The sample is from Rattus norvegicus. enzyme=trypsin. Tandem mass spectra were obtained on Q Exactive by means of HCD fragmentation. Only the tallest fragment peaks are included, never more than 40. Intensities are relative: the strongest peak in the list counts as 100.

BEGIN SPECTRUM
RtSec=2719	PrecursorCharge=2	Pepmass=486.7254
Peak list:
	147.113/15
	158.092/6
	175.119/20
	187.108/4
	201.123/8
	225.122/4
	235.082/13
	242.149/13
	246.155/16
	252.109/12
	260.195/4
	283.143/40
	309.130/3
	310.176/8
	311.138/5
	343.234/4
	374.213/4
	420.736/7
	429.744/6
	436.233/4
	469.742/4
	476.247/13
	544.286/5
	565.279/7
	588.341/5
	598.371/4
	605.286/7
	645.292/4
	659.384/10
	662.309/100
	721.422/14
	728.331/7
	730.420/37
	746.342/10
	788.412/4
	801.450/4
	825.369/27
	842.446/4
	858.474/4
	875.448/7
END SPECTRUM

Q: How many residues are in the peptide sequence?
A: 8 amino acid residues.

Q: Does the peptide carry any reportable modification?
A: No reportable modification.

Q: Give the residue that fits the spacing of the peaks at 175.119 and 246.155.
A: Taking the difference yields 71.036, in agreement with alanine (A), residue mass 71.037.

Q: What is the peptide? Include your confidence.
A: FYGETEAR - high

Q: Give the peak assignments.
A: {"662.31": "y6", "283.14": "a2", "825.37": "y7", "175.12": "y1", "246.16": "y2", "476.25": "y4", "605.29": "y5", "158.09": "y1-NH3", "311.14": "b2"}

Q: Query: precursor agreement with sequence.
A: Since the calculated m/z is 486.7247, the error works out to +1.4 ppm.

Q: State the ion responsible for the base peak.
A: Peak m/z 662.309 -> y6: the last 6 residues (GETEAR), charge 1+.